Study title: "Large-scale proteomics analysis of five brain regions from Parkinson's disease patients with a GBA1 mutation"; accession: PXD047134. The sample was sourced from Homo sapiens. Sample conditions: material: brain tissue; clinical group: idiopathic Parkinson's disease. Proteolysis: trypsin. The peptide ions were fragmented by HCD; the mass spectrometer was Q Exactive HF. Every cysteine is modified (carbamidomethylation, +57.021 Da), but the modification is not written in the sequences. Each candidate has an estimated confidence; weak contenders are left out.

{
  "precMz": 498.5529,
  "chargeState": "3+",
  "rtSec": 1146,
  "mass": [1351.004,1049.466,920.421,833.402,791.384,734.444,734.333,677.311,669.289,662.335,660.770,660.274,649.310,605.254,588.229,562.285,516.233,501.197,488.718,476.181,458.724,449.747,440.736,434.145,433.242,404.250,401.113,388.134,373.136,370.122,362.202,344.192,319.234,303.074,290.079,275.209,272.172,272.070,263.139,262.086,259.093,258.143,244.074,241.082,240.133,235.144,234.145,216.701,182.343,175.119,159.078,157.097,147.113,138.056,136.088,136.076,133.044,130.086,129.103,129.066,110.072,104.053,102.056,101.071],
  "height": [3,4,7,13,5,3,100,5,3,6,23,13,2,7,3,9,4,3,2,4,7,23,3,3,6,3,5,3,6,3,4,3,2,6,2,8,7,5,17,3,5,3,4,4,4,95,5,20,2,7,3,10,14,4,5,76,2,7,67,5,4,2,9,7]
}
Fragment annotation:
147.113 → y1 +K
275.209 → y2 +K
404.250 → y3 +E
662.335 → y5 +EE
791.384 → y6 +E
920.421 → y7 +E
1049.466 → y8 +E
605.254 → y9^2+ +C
669.289 → y10^2+ +Q
157.097 → b2 +GV
130.086 → y1-NH3
258.143 → y4-H2O^2+
516.233 → y8-H2O^2+
660.274 → y10-H2O^2+
660.770 → y10-NH3^2+
129.103 → a2
388.134 → internal EEE
101.071 → immonium Q
102.056 → immonium E
133.044 → immonium C(cam)
Peptide: GVQCEEEEEEKK - firm, 99%
Modified residues: only the fixed ones; Elemental formula: C59H96N16O27S; Theoretical neutral mass: 1492.6352 Da; Precursor mass error: +1.1 ppm; Share of listed intensity explained: 29%; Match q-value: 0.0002; Protein's organism: Homo sapiens; Neutral mass: 1492.637 Da; Stretches of unproven order: G1-V2